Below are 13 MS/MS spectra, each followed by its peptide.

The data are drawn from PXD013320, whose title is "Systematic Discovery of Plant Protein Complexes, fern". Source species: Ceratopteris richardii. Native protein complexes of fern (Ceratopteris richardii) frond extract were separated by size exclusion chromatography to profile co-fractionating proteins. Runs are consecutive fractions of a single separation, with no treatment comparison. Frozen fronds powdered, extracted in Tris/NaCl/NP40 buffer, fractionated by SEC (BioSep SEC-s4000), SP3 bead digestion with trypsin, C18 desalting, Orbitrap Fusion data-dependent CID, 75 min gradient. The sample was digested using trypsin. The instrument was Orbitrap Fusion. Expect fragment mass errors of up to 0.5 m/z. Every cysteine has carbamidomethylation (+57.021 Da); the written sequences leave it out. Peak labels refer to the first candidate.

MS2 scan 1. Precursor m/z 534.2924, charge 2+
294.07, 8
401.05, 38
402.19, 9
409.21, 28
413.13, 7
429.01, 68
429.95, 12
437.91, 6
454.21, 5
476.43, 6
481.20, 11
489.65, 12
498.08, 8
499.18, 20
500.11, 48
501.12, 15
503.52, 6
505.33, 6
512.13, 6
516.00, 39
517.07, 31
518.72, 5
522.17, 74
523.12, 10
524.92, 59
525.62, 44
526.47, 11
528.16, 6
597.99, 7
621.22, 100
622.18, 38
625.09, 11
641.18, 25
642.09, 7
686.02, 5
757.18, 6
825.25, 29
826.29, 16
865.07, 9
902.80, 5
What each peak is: y5+ (621.22); y4+ (522.17); precursor-H2O++ (524.92); y5+ M+1 (622.18); y7+ (825.25); y3+ (409.21); b6-H2O+ (641.18); y7+ M+1 (826.29); y4+ M+1 (523.12); y2+ (294.07); y7++ (413.13); b6-H2O+ M+1 (642.09); b5-H2O+ (528.16)
Top hit: ELGFVLDFK (confidence 99%)

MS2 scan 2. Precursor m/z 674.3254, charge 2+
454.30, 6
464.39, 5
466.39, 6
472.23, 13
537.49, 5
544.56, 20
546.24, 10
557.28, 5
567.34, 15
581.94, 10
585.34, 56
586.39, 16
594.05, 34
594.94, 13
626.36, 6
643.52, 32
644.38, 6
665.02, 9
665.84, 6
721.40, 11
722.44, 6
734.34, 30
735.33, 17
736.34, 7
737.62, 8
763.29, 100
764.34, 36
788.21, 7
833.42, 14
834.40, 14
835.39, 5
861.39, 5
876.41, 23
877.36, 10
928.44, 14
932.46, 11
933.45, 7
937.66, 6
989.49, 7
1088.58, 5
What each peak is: y7+ (763.29); b6+ (585.34); y7+ M+1 (764.34); y8+ (876.41); b6+ M+1 (586.39); b6-H2O+ (567.34); b5+ (472.23); y8+ M+1 (877.36); y9+ (989.49); b5-H2O+ (454.30); y4+ (464.39); a6+ (557.28)
Top hit: DGADLLPSDPYGK (confidence 90%)

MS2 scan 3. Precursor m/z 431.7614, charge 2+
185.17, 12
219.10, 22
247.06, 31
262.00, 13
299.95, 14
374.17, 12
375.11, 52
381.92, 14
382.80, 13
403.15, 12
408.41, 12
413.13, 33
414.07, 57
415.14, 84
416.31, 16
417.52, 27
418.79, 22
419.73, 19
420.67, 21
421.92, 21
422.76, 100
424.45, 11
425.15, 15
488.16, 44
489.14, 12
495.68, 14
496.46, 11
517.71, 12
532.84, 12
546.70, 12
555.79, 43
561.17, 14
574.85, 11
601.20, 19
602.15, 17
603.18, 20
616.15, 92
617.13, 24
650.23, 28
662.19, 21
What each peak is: precursor-H2O++ (422.76); y5+ (616.15); y3+ or b3+ (375.11); y4+ (488.16); b2+ (247.06); y5+ M+1 (617.13); a2+ (219.10); b5+ (601.20); y2+ (262.00); y4+ M+1 (489.14)
Top hit: VFQILSR (confidence 95%)

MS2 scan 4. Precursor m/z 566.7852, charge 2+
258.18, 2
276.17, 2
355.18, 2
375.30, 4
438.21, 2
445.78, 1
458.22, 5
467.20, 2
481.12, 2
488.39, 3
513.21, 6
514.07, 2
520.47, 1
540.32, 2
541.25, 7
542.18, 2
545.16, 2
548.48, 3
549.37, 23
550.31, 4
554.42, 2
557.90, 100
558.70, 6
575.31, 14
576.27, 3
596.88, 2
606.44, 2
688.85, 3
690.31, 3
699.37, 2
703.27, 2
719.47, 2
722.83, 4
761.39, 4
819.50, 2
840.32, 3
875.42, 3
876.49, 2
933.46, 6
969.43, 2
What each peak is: precursor-H2O++ (557.90); y5+ (575.31); b4-NH3+ (541.25); y3+ (375.30); y6+ (761.39); y5+ M+1 (576.27); y7+ (875.42); y4+ (488.39); b7-NH3+ (840.32); y7+ M+1 (876.49); b4-NH3+ M+1 (542.18)
Top hit: QENWSLVEK (confidence 99%)

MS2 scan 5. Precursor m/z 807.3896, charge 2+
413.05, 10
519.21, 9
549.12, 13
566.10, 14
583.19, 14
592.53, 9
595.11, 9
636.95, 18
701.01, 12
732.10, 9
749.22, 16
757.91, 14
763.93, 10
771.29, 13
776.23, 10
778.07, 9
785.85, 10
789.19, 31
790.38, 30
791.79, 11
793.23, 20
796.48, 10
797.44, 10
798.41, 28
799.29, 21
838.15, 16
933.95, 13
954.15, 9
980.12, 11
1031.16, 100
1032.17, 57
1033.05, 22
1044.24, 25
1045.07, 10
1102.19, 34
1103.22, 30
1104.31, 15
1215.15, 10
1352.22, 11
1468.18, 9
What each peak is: y8+ (1031.16); y8+ M+1 (1032.17); y9+ (1102.19); y9+ M+1 (1103.22); precursor-H2O++ (798.41); y13++ (757.91); b6-NH3+ (566.10); b6+ (583.19); y6+ (771.29); y7+ (933.95); b9+ (980.12); b12+ (1352.22); y10+ (1215.15); y4+ (519.21)
Top hit: VNANLAPYHDAWDK (confidence 99%)

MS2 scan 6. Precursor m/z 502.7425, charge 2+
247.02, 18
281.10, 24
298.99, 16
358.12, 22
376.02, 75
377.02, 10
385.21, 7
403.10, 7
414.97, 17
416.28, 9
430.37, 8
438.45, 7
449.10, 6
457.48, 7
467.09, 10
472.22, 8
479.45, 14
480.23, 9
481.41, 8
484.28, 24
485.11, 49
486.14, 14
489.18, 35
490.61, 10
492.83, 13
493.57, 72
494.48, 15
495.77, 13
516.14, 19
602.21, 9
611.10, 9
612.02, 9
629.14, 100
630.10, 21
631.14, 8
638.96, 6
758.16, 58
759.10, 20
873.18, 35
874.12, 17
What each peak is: b6+ (629.14); y3+ (376.02); precursor-H2O++ (493.57); b7+ (758.16); b8+ (873.18); y4+ (489.18); y3-H2O+ (358.12); b6+ M+1 (630.10); b7+ M+1 (759.10); b5+ (516.14); y2+ (247.02); b8+ M+1 (874.12); y3+ M+1 (377.02); b6-H2O+ (611.10); y5+ (602.21); b4+ (403.10)
Top hit: EGSELLEDL (confidence 99%)

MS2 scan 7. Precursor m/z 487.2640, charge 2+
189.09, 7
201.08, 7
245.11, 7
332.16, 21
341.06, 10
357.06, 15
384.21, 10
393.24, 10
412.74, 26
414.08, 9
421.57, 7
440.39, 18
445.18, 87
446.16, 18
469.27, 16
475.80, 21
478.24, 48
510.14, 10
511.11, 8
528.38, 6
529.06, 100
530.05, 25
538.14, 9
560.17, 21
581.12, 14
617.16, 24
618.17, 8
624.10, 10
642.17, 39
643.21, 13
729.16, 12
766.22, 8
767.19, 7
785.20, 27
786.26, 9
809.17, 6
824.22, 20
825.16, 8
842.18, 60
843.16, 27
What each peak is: b6+ (529.06); y4+ (445.18); b9+ (842.18); precursor-H2O++ (478.24); b7+ (642.17); y8+ (785.20); b9+ M+1 (843.16); b6+ M+1 (530.05); y6+ (617.16); y5+ (560.17); y3+ (332.16); b9-H2O+ (824.22); y4+ M+1 (446.16); b4+ (357.06); b7+ M+1 (643.21); b8+ (729.16); b7-H2O+ (624.10); y8+ M+1 (786.26); b5+ (414.08); y6+ M+1 (618.17); b9-H2O+ M+1 (825.16); b2+ (189.09); y2+ (245.11)
Top hit: STPAGDLSLI (confidence 99%)

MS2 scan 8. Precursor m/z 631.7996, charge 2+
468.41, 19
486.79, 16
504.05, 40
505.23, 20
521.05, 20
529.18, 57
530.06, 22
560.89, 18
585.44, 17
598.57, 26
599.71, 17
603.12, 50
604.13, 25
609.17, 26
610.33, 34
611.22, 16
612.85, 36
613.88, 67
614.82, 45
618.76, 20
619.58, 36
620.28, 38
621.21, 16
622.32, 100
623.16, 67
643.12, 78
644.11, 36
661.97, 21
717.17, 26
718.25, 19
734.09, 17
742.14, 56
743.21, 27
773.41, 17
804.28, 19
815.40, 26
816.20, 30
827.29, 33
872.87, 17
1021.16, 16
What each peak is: precursor-H2O++ (622.32); y5+ (643.12); y4+ (529.18); y6+ (742.14); y10++ or b6-NH3+ (603.12); b6+ (620.28); y5+ M+1 (644.11); y6+ M+1 (743.21); b7-NH3+ (717.17); y4+ M+1 (530.06); b5+ (521.05); b7+ (734.09); b6+ M+1 (621.21)
Top hit: GYDNAVNPAWR (confidence 90%)

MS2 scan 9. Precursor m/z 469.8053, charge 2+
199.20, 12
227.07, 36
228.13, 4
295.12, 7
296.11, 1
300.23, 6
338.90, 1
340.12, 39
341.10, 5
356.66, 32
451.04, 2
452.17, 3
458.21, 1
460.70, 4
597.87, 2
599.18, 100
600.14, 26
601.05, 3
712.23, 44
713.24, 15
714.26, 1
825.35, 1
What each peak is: y5+ (599.18); y6+ (712.23); b3+ (340.12); b2+ (227.07); y6++ (356.66); y5+ M+1 (600.14); y6+ M+1 (713.24); a2+ (199.20); y5++ (300.23); precursor-H2O++ (460.70)
Top hit: LLLPVIDR (confidence 85%); alternatively another sequence or form (confidence 15%)

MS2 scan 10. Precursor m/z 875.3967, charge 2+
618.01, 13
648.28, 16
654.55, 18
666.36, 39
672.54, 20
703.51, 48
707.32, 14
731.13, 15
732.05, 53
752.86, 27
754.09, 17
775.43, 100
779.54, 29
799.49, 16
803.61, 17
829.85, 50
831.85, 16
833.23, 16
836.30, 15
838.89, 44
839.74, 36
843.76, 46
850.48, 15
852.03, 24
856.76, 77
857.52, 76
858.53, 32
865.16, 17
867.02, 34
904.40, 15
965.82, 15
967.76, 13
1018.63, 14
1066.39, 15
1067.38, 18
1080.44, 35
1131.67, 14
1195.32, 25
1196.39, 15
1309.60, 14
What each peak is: y14++ (775.43); y13++ (732.05); y12++ (703.51); y5+ (666.36); y9+ (1080.44); y6+ (779.54); y10+ (1195.32); y5-H2O+ (648.28); y15++ (831.85); y7+ (850.48); y10+ M+1 (1196.39); b11-H2O+ (1066.39)
Top hit: SLSGPLDDDAIEQM[Oxidation]DK (confidence 99%)

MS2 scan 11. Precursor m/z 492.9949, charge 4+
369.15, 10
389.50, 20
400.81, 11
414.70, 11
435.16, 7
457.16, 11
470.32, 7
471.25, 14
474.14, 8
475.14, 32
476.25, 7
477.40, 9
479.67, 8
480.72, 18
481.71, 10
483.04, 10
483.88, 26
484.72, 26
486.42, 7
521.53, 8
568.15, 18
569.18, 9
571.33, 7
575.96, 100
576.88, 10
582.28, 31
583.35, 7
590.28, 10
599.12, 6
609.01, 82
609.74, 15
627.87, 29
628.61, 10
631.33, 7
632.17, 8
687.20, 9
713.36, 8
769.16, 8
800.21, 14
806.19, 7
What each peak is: y16+++ (609.01); y11++ (582.28); y6+ (568.15); y12++ (632.17); y13++ (713.36); b10++ (571.33); b7+ (806.19)
Top hit: SGVYHYVYGDFLGGHAVK (confidence 99%)

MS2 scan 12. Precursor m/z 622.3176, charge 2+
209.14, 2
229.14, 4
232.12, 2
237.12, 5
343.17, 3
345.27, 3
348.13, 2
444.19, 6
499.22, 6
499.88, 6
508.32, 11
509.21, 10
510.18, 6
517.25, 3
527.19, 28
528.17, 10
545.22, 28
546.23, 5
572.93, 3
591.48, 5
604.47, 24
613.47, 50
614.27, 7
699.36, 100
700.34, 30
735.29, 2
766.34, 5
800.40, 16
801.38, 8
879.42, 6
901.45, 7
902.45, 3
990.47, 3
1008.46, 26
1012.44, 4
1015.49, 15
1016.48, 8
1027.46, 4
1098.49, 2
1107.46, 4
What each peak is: y6+ (699.36); precursor-H2O++ (613.47); y6+ M+1 (700.34); b5+ (545.22); b5-H2O+ (527.19); y7+ (800.40); y9+ (1015.49); y9++ (508.32); y7+ M+1 (801.38); y9+ M+1 (1016.48); y8+ (901.45); b4+ (444.19); b5+ M+1 (546.23); b2+ (229.14); b9+ (1012.44); y10++ (572.93); b3+ (343.17); y8+ M+1 (902.45); y3+ (345.27); a5+ (517.25); y2+ (232.12)
Top hit: VENTTPEQLGR (confidence 99%)

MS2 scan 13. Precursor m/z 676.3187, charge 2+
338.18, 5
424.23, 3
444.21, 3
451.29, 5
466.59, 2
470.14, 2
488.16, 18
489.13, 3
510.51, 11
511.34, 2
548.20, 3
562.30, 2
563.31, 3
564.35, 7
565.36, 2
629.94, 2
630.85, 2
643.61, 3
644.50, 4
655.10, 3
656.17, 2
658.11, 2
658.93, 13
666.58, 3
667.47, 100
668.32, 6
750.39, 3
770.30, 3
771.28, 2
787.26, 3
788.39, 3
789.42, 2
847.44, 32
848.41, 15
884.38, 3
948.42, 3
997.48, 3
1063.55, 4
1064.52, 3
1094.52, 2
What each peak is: precursor-H2O++ (667.47); y7+ (847.44); b4-NH3+ (488.16); y7+ M+1 (848.41); y4+ (564.35); y3+ (451.29); y2+ (338.18); y9+ (1063.55); y8+ (948.42); b7+ (788.39); b4-NH3+ M+1 (489.13); b8-NH3+ (884.38); b9-NH3+ (997.48); y9+ M+1 (1064.52); y7++ (424.23); b7-H2O+ (770.30); y6+ (750.39); y4+ M+1 (565.36)
Top hit: QCDTPADLLYR (confidence 99%)